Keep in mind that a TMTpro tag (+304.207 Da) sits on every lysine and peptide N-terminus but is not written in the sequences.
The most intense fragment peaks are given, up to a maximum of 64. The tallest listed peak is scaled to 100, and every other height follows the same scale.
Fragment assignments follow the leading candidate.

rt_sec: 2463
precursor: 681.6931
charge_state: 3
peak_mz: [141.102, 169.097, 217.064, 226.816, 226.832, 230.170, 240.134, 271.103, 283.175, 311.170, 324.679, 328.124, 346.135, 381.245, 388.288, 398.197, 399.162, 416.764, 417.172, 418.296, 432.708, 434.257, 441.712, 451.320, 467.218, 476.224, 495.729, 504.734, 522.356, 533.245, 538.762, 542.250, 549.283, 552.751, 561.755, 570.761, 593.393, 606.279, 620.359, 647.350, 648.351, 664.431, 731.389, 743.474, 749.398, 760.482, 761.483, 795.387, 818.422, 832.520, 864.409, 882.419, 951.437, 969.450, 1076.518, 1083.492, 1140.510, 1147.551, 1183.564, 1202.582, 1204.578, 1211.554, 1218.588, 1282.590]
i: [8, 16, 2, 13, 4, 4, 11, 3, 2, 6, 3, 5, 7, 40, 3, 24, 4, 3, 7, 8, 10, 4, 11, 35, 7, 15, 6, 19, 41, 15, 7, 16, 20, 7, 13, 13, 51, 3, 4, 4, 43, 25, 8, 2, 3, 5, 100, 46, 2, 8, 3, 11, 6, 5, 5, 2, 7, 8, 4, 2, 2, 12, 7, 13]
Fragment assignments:
y(1) +K: 451.320
y(2) +A: 522.356
y(3) +A: 593.393
y(4) +A: 664.431
y(5) +P: 761.483
y(5)²⁺: 381.245
y(6) +A: 832.520
y(6)²⁺: 416.764
b(1) +E: 434.257
b(2) +D: 549.283
b(3) +V: 648.351
b(4) +M[Oxidation]: 795.387
b(5) +S: 882.419
b(6) +S: 969.450
b(8) +GG: 1083.492
b(9) +G: 1140.510
b(10) +A: 1211.554
b(11) +A: 1282.590
b(4)-CH4SO: 731.389
b(5)-CH4SO: 818.422
b(5)-H2O: 864.409
b(6)-H2O: 951.437
b(9)-CH4SO: 1076.518
b(10)-CH4SO: 1147.551
b(11)-CH4SO: 1218.588
a(3): 620.359
a(10): 1183.564
internal AP-CO: 141.102
internal AP: 169.097
internal AAP: 240.134
internal AAPA: 311.170
Interpretation: EDVM[Oxidation]SSGGGAAPAAAK 99%
Modified residues: oxidation on M4 | Chemical formula: C73[13C]14H145N19[15N]4O30S | Calculated mass: 2042.0600 Da | Mass error: -1.2 ppm | Intensity explained: 69% | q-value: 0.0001 | Protein's organism: Bdellovibrio bacteriovorus | Observed mass: 2042.057 Da | Order not shown by the fragments: none

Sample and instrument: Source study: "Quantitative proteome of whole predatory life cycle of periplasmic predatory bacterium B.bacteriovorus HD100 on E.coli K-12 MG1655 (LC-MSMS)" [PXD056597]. The biological material was derived from Bdellovibrio bacteriovorus HD100. Proteins were subjected to digestion with trypsin. Acquisition instrument: Orbitrap Fusion Lumos.